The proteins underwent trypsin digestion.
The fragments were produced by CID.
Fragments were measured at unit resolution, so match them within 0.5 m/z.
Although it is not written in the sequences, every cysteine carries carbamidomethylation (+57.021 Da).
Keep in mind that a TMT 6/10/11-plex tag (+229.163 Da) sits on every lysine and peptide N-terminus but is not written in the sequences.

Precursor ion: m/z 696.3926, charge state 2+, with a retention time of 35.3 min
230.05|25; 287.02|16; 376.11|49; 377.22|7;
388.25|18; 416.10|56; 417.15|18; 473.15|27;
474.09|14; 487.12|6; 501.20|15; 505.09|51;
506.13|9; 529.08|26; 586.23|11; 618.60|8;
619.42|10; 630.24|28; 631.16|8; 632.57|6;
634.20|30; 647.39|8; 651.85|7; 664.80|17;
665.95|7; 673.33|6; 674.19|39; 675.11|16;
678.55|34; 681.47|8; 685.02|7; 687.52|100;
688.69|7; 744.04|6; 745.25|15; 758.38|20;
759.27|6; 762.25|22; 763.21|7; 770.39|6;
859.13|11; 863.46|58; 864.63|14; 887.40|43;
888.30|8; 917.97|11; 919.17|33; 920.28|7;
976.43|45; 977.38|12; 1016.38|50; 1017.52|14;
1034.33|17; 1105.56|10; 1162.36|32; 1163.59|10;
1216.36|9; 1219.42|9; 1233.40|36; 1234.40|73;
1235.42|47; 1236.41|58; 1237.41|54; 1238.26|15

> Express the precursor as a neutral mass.
(m/z − 1.00728) × 2 = 1390.771 Da.

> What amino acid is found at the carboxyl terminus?
Lysine, i.e. K.

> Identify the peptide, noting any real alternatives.
GELTQEEK (confidence 99%)

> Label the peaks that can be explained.
287.02 (b(1)) | 376.11 (y(1)) | 377.22 (y(1) isotope) | 388.25 (a(2)) | 416.10 (b(2)) | 417.15 (b(2) isotope) | 487.12 (y(2)-H2O) | 501.20 (a(3)) | 505.09 (y(2)) | 506.13 (y(2) isotope) | 529.08 (b(3)) | 630.24 (b(4)) | 631.16 (b(4) isotope) | 634.20 (y(3)) | 687.52 (precursor-H2O²⁺) | 745.25 (y(4)-NH3) | 758.38 (b(5)) | 759.27 (b(5) isotope) | 762.25 (y(4)) | 763.21 (y(4) isotope) | 863.46 (y(5)) | 864.63 (y(5) isotope) | 887.40 (b(6)) | 888.30 (b(6) isotope) | 976.43 (y(6)) | 977.38 (y(6) isotope) | 1016.38 (b(7)) | 1017.52 (b(7) isotope) | 1105.56 (y(7))

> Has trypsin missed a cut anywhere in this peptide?
No site was missed.